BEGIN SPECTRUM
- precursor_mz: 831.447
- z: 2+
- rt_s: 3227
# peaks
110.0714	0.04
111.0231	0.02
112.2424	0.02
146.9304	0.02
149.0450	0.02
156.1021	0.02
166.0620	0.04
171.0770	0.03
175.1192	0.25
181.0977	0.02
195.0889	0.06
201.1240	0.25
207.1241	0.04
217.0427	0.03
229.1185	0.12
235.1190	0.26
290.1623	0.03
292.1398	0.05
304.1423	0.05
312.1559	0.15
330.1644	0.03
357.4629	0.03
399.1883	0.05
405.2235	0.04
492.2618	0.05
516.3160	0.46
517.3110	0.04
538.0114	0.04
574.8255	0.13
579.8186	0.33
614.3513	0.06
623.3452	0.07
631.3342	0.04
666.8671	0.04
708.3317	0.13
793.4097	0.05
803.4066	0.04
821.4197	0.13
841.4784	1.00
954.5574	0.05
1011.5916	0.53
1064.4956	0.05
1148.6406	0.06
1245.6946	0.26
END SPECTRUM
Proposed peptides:
1) DITSPHGIPLDLLDR (prob. 0.99)
Modifications: none
Elemental formula: C73H120N20O24
Cleavages seen: 10 of 14
From protein: RuvB-like 1 (RUVBL1, Q9Y265)
Position in protein: 343-357
Taxon: Homo sapiens
Precursor neutral mass: 1660.879 Da
Stretches of unproven order: D1-I2, P9-L10, L12-D14
Marked peaks: y1+ +R 175.1192; y4+ +LLD 516.3160; y5+ +D 631.3342; y7+ +PL 841.4784; y8+ +I 954.5574; y9+ +G 1011.5916; y10+ +H 1148.6406; y10++ 574.8255; y11+ +P 1245.6946; y11++ 623.3452; y12++ +S 666.8671; b2+ +DI 229.1185; b3+ +T 330.1644; b7+ 708.3317; b8+ +I 821.4197; y11-H2O++ 614.3513; b3-H2O+ 312.1559; b4-H2O+ 399.1883; b8-H2O+ 803.4066; a2+ 201.1240; internal HG 195.0889; internal PH-CO 207.1241; internal PH 235.1190; internal PHG 292.1398; internal PHGI 405.2235; H immonium 110.0714

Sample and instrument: Taxonomy: Homo sapiens. The method of fragmentation was HCD.